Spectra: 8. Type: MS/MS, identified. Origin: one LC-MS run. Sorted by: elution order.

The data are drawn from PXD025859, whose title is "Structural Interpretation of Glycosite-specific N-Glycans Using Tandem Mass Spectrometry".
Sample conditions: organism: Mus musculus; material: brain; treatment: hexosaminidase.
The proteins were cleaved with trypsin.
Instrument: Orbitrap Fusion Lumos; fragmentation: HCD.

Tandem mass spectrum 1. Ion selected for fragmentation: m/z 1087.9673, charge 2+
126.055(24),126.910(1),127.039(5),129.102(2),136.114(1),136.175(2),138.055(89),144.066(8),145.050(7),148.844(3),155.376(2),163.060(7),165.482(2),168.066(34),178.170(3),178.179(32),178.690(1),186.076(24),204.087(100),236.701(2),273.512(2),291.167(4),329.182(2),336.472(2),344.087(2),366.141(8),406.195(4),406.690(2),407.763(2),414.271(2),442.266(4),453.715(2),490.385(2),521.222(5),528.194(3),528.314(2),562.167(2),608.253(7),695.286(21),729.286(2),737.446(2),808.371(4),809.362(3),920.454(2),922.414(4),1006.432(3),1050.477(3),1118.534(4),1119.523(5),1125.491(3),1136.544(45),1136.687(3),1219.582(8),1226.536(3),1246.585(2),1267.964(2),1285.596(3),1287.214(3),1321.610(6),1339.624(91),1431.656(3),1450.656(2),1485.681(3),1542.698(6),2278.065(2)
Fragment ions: 204.087 is ox HexNAc, 1339.624 is Y1, 138.055 is ox HexNAc fragment, 1136.544 is Y0, 168.066 is ox HexNAc-2H2O, 186.076 is ox HexNAc-H2O, 695.286 is y7, 366.141 is ox HexHexNAc, 144.066 is ox HexNAc fragment, 608.253 is y6, 1542.698 is Y2, 521.222 is y5, 291.167 is y3, 808.371 is y8, 922.414 is y9, 406.195 is y4, 442.266 is b4, 528.194 is ox Hex2HexNAc, 1485.681 is Y1+Fuc, 1006.432 is y10-NH3, 129.102 is y1-H2O, 414.271 is a4, 329.182 is b3
Possible sequences: {"ITN[+1038.3751]ISSDDSGK": "fairly high, 90%"}
PTMs: an N-glycan of composition HexNAc2Hex3Fuc1 on N3
Bond coverage: 7 of 10
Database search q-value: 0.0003
Stretches of unproven order: I1-T2, S9-K11

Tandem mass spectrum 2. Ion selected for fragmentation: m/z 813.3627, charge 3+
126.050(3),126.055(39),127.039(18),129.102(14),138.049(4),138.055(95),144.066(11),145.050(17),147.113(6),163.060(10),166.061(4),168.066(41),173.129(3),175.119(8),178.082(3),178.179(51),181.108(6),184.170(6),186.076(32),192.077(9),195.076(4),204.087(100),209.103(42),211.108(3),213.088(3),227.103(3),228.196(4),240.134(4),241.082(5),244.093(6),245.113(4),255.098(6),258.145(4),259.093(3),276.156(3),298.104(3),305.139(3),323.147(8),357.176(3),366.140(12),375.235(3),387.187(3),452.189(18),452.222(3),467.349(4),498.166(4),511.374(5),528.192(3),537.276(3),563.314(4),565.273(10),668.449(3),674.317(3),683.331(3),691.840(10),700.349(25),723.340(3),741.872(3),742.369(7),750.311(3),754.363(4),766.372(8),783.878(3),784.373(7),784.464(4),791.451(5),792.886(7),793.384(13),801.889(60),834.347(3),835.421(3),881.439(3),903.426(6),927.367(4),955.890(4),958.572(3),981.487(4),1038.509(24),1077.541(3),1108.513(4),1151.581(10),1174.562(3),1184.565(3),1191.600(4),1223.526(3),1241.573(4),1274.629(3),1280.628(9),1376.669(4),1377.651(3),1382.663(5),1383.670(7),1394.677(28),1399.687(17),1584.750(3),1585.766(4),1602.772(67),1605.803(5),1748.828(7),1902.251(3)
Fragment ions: 204.087 is ox HexNAc, 138.055 is ox HexNAc fragment, 1602.772 is Y1, 801.889 is Y1^2, 209.103 is b2, 168.066 is ox HexNAc-2H2O, 186.076 is ox HexNAc-H2O, 700.349 is Y0^2, 452.189 is b4, 1399.687 is Y0, 366.140 is ox HexHexNAc, 144.066 is ox HexNAc fragment, 565.273 is b5, 175.119 is y1, 323.147 is b3, 1748.828 is Y1+Fuc, 903.426 is Y2^2, 181.108 is a2, 244.093 is int(NE), 563.314 is y5, 1191.600 is y11, 835.421 is y8, 1174.562 is y11-NH3, 723.340 is b7, 537.276 is a5, 375.235 is y3, 528.192 is ox Hex2HexNAc, 357.176 is int(NEL), 305.139 is b3-H2O
Possible sequences: {"AHNELGTN[+1038.3751]STSLR": "fairly high, 90%"}
PTMs: an N-glycan of composition HexNAc2Hex3Fuc1 on N8
Bond coverage: 8 of 12
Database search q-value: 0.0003
Source protein: Immunoglobulin superfamily containing leucine-rich repeat protein 2 (Islr2, Q5RKR3)
Stretches of unproven order: A1-H2, G6-T7, S9-T10, S11-L12

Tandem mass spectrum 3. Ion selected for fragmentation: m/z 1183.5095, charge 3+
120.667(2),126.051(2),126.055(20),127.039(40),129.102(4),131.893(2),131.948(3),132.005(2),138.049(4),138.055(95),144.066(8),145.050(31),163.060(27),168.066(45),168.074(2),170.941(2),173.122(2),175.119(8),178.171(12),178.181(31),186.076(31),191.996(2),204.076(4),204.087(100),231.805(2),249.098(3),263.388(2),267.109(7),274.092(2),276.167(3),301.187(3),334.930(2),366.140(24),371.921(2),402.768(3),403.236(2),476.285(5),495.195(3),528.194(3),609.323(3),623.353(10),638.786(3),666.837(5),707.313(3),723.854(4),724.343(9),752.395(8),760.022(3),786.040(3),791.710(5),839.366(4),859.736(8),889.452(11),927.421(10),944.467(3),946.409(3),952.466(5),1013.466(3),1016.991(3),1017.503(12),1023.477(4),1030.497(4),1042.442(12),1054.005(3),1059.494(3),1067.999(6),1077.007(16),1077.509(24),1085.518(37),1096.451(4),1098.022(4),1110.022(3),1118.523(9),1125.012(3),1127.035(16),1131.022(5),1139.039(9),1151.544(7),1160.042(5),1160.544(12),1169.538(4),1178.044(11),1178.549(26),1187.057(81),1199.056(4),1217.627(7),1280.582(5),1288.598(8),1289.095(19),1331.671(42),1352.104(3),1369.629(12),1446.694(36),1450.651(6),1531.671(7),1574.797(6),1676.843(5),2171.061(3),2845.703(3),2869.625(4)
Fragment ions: 204.087 is ox HexNAc, 138.055 is ox HexNAc fragment, 1187.057 is Y1^2, 168.066 is ox HexNAc-2H2O, 1331.671 is y11, 1085.518 is Y0^2, 1446.694 is y12, 186.076 is ox HexNAc-H2O, 366.140 is ox HexHexNAc, 1289.095 is Y2^2 13C, 1017.503 is y8, 1369.629 is Y3^2, 889.452 is y7, 623.353 is y5, 724.343 is b6, 1288.598 is Y2^2, 752.395 is y6, 175.119 is y1, 144.066 is ox HexNAc fragment, 267.109 is b2, 1531.671 is Y5^2, 1217.627 is y10, 1450.651 is Y4^2, 1574.797 is y13, 791.710 is Y1^3, 476.285 is y4, 952.466 is y16^2, 723.854 is y12^2, 839.366 is b7, 707.313 is b6-NH3, 1016.991 is y17^2, 609.323 is y10^2, 276.167 is y2, 495.195 is b4, 528.194 is ox Hex2HexNAc, 249.098 is b2-H2O
Possible sequences: {"HEN[+1378.4757]NTKDNSIQHEFSLTR": "fairly high, 90%"}
PTMs: an N-glycan of composition HexNAc2Hex6 on N3
Bond coverage: 14 of 17
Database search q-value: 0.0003
Source protein: Thy-1 membrane glycoprotein (Thy1, P01831)
Stretches of unproven order: S9-I10, S15-L16

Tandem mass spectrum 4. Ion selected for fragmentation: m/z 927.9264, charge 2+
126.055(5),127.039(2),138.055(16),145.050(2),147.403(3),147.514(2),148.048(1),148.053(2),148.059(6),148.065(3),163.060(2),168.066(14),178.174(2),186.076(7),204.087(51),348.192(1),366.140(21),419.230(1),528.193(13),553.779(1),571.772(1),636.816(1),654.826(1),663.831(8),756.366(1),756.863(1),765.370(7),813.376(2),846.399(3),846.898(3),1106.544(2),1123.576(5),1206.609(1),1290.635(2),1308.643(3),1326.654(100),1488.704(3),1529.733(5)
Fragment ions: 1326.654 is Y1, 204.087 is ox HexNAc, 366.140 is ox HexHexNAc, 138.055 is ox HexNAc fragment, 168.066 is ox HexNAc-2H2O, 528.193 is ox Hex2HexNAc, 663.831 is Y1^2, 186.076 is ox HexNAc-H2O, 765.370 is Y2^2, 1123.576 is Y0, 1529.733 is Y2, 846.898 is Y3^2 13C, 846.399 is Y3^2, 348.192 is b3, 419.230 is b4
Possible sequences: {"LAYATIN[+730.2644]DSR selected as M+1": "fairly high, 90%"}
PTMs: an N-glycan of composition HexNAc2Hex2 on N7
Bond coverage: 2 of 9
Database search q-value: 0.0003
Stretches of unproven order: L1-Y3, T5-R10

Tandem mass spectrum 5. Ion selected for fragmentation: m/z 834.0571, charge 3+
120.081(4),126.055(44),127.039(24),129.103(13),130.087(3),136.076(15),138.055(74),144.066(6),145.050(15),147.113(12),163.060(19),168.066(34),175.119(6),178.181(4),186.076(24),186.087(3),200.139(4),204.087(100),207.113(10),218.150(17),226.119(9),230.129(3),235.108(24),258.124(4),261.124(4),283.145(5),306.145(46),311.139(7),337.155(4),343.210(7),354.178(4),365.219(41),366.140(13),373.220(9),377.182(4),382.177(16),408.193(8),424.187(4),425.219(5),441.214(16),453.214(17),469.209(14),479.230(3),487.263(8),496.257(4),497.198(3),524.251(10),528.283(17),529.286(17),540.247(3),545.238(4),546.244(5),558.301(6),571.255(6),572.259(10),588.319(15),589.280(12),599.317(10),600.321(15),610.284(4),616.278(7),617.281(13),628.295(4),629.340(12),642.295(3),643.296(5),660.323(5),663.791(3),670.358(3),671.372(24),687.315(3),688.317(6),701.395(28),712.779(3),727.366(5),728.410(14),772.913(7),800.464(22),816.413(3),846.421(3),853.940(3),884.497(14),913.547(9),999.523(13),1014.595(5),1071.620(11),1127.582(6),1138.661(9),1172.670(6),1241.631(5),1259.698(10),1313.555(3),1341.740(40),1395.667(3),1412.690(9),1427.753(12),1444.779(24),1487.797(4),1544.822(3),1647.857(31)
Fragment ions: 204.087 is ox HexNAc, 138.055 is ox HexNAc fragment, 168.066 is ox HexNAc-2H2O, 1647.857 is Y1, 701.395 is y6, 1444.779 is Y0, 186.076 is ox HexNAc-H2O, 800.464 is y7, 366.140 is ox HexHexNAc, 1071.620 is y10, 1259.698 is y12, 913.547 is y8, 373.220 is y3, 487.263 is y4, 1172.670 is y11, 144.066 is ox HexNAc fragment, 175.119 is y1, 1014.595 is y9, 727.366 is b8-NH3, 628.295 is b7-NH3, 186.087 is b2
Possible sequences: {"AN[+1054.3700]STGTLVITNPTR selected as M+1": "fairly high, 90%"}
PTMs: an N-glycan of composition HexNAc2Hex4 on N2
Bond coverage: 10 of 13
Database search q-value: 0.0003
Source protein: Contactin-1 (Cntn1, P12960)
Stretches of unproven order: A1-N2, I9-T10, P12-T13

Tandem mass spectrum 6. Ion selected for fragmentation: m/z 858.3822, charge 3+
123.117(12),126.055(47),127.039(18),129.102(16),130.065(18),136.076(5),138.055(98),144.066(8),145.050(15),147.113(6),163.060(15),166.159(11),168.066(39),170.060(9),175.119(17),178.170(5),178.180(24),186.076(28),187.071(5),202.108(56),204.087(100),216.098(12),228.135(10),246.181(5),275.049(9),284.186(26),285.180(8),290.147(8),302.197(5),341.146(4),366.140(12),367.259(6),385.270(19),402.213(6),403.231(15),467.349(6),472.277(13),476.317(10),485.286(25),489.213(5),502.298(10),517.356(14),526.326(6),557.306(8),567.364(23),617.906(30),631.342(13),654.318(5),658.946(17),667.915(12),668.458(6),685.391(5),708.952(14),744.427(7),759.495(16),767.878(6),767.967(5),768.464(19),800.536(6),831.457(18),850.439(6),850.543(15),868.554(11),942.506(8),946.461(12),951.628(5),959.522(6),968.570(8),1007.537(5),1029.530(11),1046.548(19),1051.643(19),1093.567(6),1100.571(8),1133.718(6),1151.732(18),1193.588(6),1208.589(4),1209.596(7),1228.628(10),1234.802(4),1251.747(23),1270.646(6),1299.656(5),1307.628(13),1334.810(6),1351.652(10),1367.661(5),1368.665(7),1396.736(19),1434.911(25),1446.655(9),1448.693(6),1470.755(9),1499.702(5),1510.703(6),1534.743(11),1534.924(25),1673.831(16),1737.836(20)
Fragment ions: 204.087 is ox HexNAc, 138.055 is ox HexNAc fragment, 168.066 is ox HexNAc-2H2O, 186.076 is ox HexNAc-H2O, 1737.836 is Y1, 1046.548 is y9, 831.457 is y7, 175.119 is y1, 403.231 is y3, 631.342 is y5, 1307.628 is y11, 366.140 is ox HexHexNAc, 1029.530 is y9-NH3, 1534.743 is Y0, 228.135 is b2, 502.298 is y4, 290.147 is y2, 144.066 is ox HexNAc fragment, 744.427 is y6, 959.522 is y8, 1193.588 is y10, 767.878 is Y0^2, 489.213 is b4, 654.318 is y11^2
Possible sequences: {"VQNM[+15.9949]SQSIEVLDR plus an N-glycan near 1038 Da; its composition is open": "fairly high, 90%"}

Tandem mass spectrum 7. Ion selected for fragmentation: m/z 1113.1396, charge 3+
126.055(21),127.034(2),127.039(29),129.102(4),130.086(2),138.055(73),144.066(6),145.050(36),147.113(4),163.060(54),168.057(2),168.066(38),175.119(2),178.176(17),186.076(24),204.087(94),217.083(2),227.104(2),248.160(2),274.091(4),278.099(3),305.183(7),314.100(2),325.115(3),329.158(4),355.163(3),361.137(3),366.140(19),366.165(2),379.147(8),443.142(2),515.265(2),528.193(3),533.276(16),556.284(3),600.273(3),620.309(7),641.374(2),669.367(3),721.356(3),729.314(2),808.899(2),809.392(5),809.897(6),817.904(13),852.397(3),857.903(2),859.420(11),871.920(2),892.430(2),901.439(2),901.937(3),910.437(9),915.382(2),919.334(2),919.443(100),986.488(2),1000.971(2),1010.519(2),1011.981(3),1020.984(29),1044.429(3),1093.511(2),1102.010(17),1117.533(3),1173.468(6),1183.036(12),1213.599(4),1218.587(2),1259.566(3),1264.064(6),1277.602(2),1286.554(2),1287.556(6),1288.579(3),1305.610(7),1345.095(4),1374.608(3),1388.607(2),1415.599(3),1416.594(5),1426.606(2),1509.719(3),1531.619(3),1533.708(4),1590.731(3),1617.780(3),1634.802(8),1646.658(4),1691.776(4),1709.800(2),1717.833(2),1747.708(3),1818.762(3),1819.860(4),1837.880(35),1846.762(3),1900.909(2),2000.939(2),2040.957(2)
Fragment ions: 919.443 is Y1^2, 204.087 is ox HexNAc, 138.055 is ox HexNAc fragment, 168.066 is ox HexNAc-2H2O, 1837.880 is Y1, 1020.984 is Y2^2, 186.076 is ox HexNAc-H2O, 366.140 is ox HexHexNAc, 1102.010 is Y3^2, 533.276 is y5, 817.904 is Y0^2, 1183.036 is Y4^2, 1634.802 is Y0, 620.309 is y6, 305.183 is y3, 1264.064 is Y5^2, 144.066 is ox HexNAc fragment, 129.102 is y1-H2O, 329.158 is b3, 147.113 is y1, 528.193 is ox Hex2HexNAc, 852.397 is y8, 669.367 is b6, 556.284 is b5, 721.356 is y7, 641.374 is a6, 248.160 is y2, 130.086 is y1-NH3, 515.265 is y5-H2O, 2040.957 is Y2
Possible sequences: {"RGDLNINMTSPMGTK, glycosylated (about 1703 Da of glycan, composition uncertain)": "fairly high, 90%"}

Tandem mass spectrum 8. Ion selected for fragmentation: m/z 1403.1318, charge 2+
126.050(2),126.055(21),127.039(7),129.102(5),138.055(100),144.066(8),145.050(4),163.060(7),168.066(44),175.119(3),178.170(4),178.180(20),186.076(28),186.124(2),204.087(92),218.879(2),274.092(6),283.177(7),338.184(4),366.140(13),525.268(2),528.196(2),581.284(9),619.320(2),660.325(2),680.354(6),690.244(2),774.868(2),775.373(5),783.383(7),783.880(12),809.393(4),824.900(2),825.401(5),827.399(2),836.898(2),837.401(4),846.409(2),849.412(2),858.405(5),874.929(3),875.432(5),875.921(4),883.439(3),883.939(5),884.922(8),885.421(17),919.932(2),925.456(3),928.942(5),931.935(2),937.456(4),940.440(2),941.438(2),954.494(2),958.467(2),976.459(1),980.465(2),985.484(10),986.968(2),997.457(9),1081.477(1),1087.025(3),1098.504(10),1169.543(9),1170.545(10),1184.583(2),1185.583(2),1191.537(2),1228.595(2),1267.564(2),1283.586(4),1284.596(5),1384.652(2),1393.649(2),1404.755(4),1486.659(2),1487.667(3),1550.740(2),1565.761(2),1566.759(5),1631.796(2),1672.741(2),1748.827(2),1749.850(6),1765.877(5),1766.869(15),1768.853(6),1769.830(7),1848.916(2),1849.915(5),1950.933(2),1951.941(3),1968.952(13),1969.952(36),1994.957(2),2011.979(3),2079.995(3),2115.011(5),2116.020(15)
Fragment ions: 138.055 is ox HexNAc fragment, 204.087 is ox HexNAc, 168.066 is ox HexNAc-2H2O, 1969.952 is Y1 13C, 186.076 is ox HexNAc-H2O, 1766.869 is Y0 13C, 2116.020 is Y1+Fuc 13C, 1968.952 is Y1, 366.140 is ox HexHexNAc, 783.880 is y14^2 13C, 1098.504 is y9, 1170.545 is y10 13C, 997.457 is y8, 1169.543 is y10, 581.284 is y4, 144.066 is ox HexNAc fragment, 783.383 is y14^2, 283.177 is int(PGK), 680.354 is y5, 1284.596 is y11 13C, 883.939 is Y0^2 13C, 1765.877 is Y0, 2115.011 is Y1+Fuc, 775.373 is y14-NH3^2 13C, 1566.759 is y14 13C, 1283.586 is y11, 809.393 is y6, 338.184 is y2, 175.119 is y1, 883.439 is Y0^2, 528.196 is ox Hex2HexNAc, 941.438 is y7 13C, 1185.583 is b12, 774.868 is y14-NH3^2, 1565.761 is y14, 940.440 is y7, 186.124 is int(GK), 1081.477 is y9-NH3
Possible sequences: {"ISPGKN[+1038.3751]ATGMEVGWYR selected as M+1": "fairly high, 90%"}
PTMs: an N-glycan of composition HexNAc2Hex3Fuc1 on N6
Bond coverage: 11 of 15
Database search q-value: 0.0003
Stretches of unproven order: I1-S2, P3-K5, G13-W14